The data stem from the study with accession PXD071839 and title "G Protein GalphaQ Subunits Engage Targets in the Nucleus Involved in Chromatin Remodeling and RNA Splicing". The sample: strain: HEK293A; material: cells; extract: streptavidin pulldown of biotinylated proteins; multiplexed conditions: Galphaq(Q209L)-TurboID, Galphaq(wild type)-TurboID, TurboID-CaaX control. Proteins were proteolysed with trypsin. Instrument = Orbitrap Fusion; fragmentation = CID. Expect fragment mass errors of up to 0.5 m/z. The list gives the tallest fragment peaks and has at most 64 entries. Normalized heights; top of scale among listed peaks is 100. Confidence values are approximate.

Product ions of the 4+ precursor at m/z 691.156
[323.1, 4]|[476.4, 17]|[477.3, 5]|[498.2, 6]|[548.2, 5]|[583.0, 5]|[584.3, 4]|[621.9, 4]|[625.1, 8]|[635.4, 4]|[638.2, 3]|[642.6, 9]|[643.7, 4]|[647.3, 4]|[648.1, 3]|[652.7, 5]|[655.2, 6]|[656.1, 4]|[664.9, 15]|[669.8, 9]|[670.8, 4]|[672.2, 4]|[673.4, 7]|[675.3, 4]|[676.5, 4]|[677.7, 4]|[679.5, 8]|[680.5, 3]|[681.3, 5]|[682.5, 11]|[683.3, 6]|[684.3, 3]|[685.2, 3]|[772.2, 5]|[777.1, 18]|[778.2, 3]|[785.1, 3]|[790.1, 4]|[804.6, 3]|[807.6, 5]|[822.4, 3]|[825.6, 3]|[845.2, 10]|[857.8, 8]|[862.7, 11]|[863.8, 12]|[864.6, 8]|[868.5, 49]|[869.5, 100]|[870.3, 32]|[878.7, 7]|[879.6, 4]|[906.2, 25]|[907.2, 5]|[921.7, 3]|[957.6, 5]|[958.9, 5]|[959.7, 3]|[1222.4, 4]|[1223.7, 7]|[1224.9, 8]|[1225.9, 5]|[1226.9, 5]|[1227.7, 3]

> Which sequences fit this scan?
(+304.21)-K(+304.21)VDGSVNAYAINVSQK(+304.21)R (99%)

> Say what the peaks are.
b3(2+) at 476.4; y16-H2O(3+) at 669.8; b9(2+) at 772.2; y4-H2O at 804.6; b10(2+) at 807.6; y4 at 822.4; y13-H2O(2+) at 868.5; y14(2+) at 906.2

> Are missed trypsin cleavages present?
The missed-cleavage count is 2, with no cut after K1 and K16.